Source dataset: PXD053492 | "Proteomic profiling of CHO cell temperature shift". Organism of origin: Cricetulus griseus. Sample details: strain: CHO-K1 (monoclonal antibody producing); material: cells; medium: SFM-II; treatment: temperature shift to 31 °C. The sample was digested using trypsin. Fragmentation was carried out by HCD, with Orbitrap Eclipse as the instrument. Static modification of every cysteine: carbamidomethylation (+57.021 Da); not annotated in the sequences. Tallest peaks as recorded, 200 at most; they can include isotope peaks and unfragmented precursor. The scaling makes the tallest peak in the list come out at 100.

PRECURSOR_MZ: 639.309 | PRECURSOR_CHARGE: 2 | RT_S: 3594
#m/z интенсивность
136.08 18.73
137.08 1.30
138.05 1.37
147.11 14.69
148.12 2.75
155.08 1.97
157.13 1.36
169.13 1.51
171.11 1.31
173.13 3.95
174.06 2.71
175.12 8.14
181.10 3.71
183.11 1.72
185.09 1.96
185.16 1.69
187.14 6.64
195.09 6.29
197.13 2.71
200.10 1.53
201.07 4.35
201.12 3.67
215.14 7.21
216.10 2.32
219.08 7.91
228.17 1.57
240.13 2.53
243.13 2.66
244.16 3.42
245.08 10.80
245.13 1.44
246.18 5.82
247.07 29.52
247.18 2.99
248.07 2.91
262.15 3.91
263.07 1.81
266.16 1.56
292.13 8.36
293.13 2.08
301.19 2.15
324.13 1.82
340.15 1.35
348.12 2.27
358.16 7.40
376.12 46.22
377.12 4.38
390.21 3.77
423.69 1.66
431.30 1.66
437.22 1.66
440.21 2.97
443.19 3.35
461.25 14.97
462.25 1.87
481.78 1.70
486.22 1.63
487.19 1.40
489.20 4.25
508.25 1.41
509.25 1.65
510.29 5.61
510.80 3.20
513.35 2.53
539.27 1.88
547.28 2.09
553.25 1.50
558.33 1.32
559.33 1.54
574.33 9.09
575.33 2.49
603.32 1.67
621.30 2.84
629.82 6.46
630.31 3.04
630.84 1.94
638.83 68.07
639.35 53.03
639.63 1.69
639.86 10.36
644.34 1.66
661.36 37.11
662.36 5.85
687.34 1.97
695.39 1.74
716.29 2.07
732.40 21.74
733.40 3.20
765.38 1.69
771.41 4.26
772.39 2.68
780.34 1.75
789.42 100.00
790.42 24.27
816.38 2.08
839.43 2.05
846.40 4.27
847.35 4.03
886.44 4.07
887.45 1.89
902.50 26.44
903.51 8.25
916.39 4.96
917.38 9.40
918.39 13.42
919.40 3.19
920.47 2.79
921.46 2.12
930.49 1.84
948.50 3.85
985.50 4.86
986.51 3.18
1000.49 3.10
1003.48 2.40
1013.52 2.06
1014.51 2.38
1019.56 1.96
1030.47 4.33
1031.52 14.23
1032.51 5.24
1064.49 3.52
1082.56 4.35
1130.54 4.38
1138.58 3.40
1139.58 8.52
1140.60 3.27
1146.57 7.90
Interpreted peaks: 175.12 (y1+ +R); 262.15 (y2+ +S); 390.21 (y3+ +Q); 461.25 (y4+ +A); 574.33 (y5+ +I); 661.36 (y6+ +S); 732.40 (y7+ +A); 789.42 (y8+ +G); 902.50 (y9+ +L); 1146.57 (y11+ +DE); 247.07 (b2+ +MD); 376.12 (b3+ +E); 489.20 (b4+ +L); 245.13 (y2-NH3+); 771.41 (y8-H2O+); 772.39 (y8-NH3+); 1014.51 (y10-NH3+); 219.08 (a2+); 348.12 (a3+); 171.11 (LG internal); 173.13 (SI-CO internal); 183.11 (SI-H2O internal); 200.10 (AQ internal); 201.12 (SI internal); 215.14 (EL-CO internal); 216.10 (QS internal); 243.13 (EL internal); 245.08 (DE internal); 340.15 (DEL-H2O internal); 358.16 (DEL internal); 248.07 (b2+ 13C); 377.12 (b3+ 13C); 462.25 (y4+ 13C); 662.36 (y6+ 13C); 733.40 (y7+ 13C); 790.42 (y8+ 13C); 903.51 (y9+ 13C)
Peptide call: MDELGASIAQSR
Estimated probability: 99%
Modifications: none; Calculated mass: 1276.6082 Da; Explained intensity: 49%; Backbone bonds with an ion: 11 of 11; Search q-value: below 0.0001; Residues the ladder does not order: none